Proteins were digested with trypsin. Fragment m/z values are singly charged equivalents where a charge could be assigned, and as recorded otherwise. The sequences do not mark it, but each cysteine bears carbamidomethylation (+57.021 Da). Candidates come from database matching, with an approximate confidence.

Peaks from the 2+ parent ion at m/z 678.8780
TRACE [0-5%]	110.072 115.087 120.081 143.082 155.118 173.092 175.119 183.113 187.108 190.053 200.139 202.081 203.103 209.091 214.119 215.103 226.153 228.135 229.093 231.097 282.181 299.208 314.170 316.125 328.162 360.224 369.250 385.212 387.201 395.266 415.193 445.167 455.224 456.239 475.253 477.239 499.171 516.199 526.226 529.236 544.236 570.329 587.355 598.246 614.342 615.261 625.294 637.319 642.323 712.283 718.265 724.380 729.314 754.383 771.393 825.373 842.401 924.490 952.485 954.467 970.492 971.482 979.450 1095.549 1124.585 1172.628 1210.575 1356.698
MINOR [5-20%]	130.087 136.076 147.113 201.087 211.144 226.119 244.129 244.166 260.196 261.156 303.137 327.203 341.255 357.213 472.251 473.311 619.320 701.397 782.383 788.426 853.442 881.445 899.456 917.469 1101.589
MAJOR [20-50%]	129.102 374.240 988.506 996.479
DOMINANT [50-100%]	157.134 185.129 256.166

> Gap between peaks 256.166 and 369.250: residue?
It works out to 113.084, which fits leucine or isoleucine (L/I) (residue mass 113.084).

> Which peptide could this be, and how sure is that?
LAAIAESNNVNLK
Conf.: 99%
Runners-up: none close

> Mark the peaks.
  115.09 int. AA-CO
  129.10 y1-H2O
  130.09 y1-NH3
  143.08 int. AA
  147.11 y1
  157.13 a2
  173.09 int. AE-CO
  185.13 b2
  200.14 int. NL-CO
  201.09 int. AE
  202.08 int. SN
  214.12 int. NV
  228.14 int. NL
  229.09 int. NN
  256.17 b3
  260.20 y2
  314.17 int. IAE
  316.13 int. SNN
  327.20 int. VNL
  328.16 int. NNV
  341.26 a4
  357.21 y3-NH3
  369.25 b4
  374.24 y3
  415.19 int. SNNV
  445.17 int. ESNN
  473.31 y4
  570.33 y5-NH3
  587.36 y5
  701.40 y6
  771.39 y7-NH3
  788.43 y7
  899.46 y8-H2O
  917.47 y8
  970.49 y9-H2O
  971.48 y9-NH3
  988.51 y9
  1101.59 y10
  1172.63 y11